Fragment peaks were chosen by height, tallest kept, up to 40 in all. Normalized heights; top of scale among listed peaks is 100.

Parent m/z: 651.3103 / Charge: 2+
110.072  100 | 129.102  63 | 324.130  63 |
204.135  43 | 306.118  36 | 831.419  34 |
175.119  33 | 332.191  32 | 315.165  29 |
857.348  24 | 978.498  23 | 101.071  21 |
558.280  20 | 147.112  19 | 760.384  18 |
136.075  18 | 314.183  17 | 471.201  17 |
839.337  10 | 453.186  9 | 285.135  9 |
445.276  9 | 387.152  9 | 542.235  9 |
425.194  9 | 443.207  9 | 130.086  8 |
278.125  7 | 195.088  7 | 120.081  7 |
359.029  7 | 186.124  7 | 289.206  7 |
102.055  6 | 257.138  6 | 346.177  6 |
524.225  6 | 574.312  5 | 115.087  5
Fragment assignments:
* 101.07 = immonium Q
* 102.06 = a1
* 110.07 = immonium H
* 120.08 = immonium F
* 129.10 = y1-H2O
* 130.09 = y1-NH3
* 147.11 = y1
* 186.12 = y2-H2O
* 195.09 = internal GH
* 204.14 = y2
* 257.14 = internal HF-CO
* 285.14 = internal HF
* 306.12 = b3-H2O
* 314.18 = y3-H2O
* 315.17 = y3-NH3
* 324.13 = b3
* 332.19 = y3
* 387.15 = internal AADE
* 443.21 = a4
* 445.28 = y4
* 453.19 = b4-H2O
* 471.20 = b4
* 524.23 = b5-H2O
* 542.24 = b5
* 558.28 = y10(2+)
* 574.31 = y5
* 760.38 = y7
* 831.42 = y8
* 839.34 = b8-H2O
* 857.35 = b8
* 978.50 = y9
Matches:
- EGHFAADEIQGK (confident)
Chemical formula: C56H84N16O20
Explained intensity: 88%

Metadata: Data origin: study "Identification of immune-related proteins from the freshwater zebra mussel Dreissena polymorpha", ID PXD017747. The sample was taken from Dreissena polymorpha. Enzyme used for proteolysis: trypsin. Analysis was carried out on Q Exactive HF.